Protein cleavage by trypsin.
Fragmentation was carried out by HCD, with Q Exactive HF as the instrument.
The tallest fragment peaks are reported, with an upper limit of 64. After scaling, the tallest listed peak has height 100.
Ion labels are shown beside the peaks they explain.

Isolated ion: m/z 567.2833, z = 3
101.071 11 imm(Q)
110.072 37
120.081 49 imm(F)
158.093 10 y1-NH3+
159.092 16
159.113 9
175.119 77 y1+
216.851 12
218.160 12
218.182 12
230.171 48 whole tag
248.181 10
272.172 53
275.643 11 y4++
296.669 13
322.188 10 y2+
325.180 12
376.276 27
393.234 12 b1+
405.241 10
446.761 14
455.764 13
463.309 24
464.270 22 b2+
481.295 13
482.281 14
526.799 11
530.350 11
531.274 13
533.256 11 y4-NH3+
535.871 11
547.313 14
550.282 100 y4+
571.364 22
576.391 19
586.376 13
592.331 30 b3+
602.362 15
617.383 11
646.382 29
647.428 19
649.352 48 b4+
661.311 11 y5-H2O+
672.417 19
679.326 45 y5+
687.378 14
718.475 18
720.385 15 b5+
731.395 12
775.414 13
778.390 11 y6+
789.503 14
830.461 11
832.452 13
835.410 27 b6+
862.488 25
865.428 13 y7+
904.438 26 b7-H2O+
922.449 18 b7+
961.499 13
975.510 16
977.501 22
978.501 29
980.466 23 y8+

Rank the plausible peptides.
[TMT6plex]-YAQGADSVEPMFR (high)

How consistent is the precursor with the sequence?
We calculate m/z 567.2819, so the error is +2.5 ppm.

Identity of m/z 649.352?
m/z 649.352 is assigned as b4+, that is, the first 4 residues (YAQG), charge 1+.